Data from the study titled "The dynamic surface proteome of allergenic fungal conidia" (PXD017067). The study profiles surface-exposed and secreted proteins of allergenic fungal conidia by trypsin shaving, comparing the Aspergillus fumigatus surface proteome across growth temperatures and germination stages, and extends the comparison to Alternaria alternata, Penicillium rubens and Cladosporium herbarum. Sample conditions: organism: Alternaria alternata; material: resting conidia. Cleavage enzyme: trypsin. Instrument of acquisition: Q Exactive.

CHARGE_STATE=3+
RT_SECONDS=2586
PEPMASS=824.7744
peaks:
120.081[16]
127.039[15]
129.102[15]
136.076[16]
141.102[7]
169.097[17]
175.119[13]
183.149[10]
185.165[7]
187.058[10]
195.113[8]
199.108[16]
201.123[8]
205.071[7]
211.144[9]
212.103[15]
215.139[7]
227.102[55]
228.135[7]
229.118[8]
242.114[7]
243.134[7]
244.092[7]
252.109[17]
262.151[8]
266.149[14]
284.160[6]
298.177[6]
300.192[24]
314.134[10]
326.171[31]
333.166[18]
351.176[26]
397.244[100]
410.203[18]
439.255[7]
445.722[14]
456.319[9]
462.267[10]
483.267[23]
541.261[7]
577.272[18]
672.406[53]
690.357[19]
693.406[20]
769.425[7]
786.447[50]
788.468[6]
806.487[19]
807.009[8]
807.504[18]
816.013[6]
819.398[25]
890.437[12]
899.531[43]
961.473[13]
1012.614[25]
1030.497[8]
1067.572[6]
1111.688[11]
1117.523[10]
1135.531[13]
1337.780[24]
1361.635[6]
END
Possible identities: {"HNVPEIEAASSPEVILNPLTVSR": 0.99}
Mods: none
Calculated mass: 2471.3020 Da
Intensity explained: 62%
Bond coverage: 16 of 22
Identified fragments: y1 at 175.119 | int. PL-CO at 183.149 | int. PE-CO at 199.108 | int. TV at 201.123 | int. PL at 211.144 | int. NP at 212.103 | int. LT at 215.139 | int. PE at 227.102 | int. LN at 228.135 | int. EV at 229.118 | int. EI at 243.134 | b2 at 252.109 | y2 at 262.151 | int. SPE at 314.134 | int. VPE at 326.171 | b3-H2O at 333.166 | b3 at 351.176 | b7^2 at 410.203 | int. VPEI at 439.255 | b8^2 at 445.722 | y4 at 462.267 | b5 at 577.272 | y6 at 672.406 | b6 at 690.357 | y7-NH3 at 769.425 | y7 at 786.447 | b7 at 819.398 | b8 at 890.437 | y8 at 899.531 | b9 at 961.473 | y9 at 1012.614 | b10-H2O at 1030.497 | y10 at 1111.688 | b11-H2O at 1117.523 | b11 at 1135.531 | y12 at 1337.780 | b13 at 1361.635